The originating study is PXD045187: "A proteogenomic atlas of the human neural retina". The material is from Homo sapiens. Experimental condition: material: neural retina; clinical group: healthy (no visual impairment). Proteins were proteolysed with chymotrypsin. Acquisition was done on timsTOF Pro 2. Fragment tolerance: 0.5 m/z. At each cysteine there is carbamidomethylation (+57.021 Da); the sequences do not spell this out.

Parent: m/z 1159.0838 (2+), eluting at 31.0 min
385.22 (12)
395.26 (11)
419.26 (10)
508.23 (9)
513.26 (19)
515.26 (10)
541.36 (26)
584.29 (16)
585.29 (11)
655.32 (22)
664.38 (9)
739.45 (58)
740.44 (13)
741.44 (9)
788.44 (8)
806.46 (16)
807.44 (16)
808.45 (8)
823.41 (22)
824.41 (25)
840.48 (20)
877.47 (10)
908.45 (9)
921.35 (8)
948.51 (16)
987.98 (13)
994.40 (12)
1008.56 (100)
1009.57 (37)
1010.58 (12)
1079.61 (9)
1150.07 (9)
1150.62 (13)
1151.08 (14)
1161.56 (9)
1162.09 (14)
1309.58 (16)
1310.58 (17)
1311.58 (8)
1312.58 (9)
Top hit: AASPGEAPAASEGAAAPATPTPVAAAL
Match confidence: 90%
PTMs: none
Molecular formula: C100H161N27O36
Mass error: -2.9 ppm
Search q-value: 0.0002
From protein: Clathrin coat assembly protein AP180 (SNAP91, O60641)
Order not shown by the fragments: A1-E6, P8-A10, S11-A14, P17-A18, P20-T21, P22-L27
Peaks accounted for: [(513.26, "b6+"), (541.36, "y6+"), (584.29, "b7+"), (739.45, "y8+"), (740.44, "y8+ isotope"), (823.41, "b10+"), (840.48, "y9+"), (1008.56, "y11+"), (1009.57, "y11+ isotope"), (1079.61, "y12+"), (1150.07, "precursor-H2O++"), (1150.62, "y13+"), (1309.58, "b16+")]